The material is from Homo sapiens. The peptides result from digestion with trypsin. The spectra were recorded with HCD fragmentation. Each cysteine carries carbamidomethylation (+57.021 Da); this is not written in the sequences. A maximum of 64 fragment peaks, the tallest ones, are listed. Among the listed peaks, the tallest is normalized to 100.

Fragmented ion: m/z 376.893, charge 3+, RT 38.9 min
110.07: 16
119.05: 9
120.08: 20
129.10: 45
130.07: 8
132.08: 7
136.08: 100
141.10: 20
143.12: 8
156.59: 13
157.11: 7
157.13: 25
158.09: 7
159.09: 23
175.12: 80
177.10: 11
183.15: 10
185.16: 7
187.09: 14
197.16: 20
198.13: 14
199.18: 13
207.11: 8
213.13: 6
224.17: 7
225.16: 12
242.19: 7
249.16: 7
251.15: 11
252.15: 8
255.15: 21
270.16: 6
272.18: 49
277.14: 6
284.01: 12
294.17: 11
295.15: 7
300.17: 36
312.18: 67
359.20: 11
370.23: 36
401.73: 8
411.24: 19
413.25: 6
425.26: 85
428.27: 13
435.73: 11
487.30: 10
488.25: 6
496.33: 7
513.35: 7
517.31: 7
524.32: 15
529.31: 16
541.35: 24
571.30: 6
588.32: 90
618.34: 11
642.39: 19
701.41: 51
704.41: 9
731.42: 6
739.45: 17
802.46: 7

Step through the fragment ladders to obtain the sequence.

The precursor m/z of 376.893 at charge 3+ translates to a neutral mass of 1127.657 Da.

y series, reading in from the C-terminus, initial value water plus a proton (19.018):
y1 175.12: +156.10 = R
y2 312.18: +137.06 = H
y3 425.26: +113.08 = L/I
y4 588.32: +163.06 = Y
y5 701.41: +113.09 = L/I
Gap between the last y ion and the whole peptide (MH+): 427.25 = an unresolved gap

b series | from N-terminus | start H+ (1.007):
b2 242.19: +241.18 = a gap, perhaps K + L/I
b3 428.27: +186.08 = W
b4 541.35: +113.08 = L/I
b5 704.41: +163.06 = Y
Subtracting water and the last b ion from MH+: 406.24 = an unresolved gap

That gives [241.18]WLYLHR; these steps do not settle the rest. L is written for L/I.

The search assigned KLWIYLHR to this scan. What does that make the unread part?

- KL: calculated 241.179, observed 241.18
The whole peptide comes to 1127.660 Da, against 1127.657 measured.

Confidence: 0.99
Annotation: 136.08 imm. Y, 588.32 y4, 425.26 y3, 175.12 y1, 312.18 y2, 701.41 y5, 272.18 internal LW-CO, 300.17 internal LW, 541.35 b4, 159.09 imm. W, 411.24 b3-NH3, 110.07 imm. H, 524.32 b4-NH3, 156.59 y2++, 428.27 b3, 225.16 b2-NH3, 294.17 y2-H2O, 435.73 y6-NH3++, 251.15 internal LH, 704.41 b5, 224.17 b2-H2O, 158.09 y1-NH3, 242.19 b2, 157.11 y1-H2O, 513.35 a4, 213.13 y3++, 571.30 y4-NH3, 413.25 internal LWI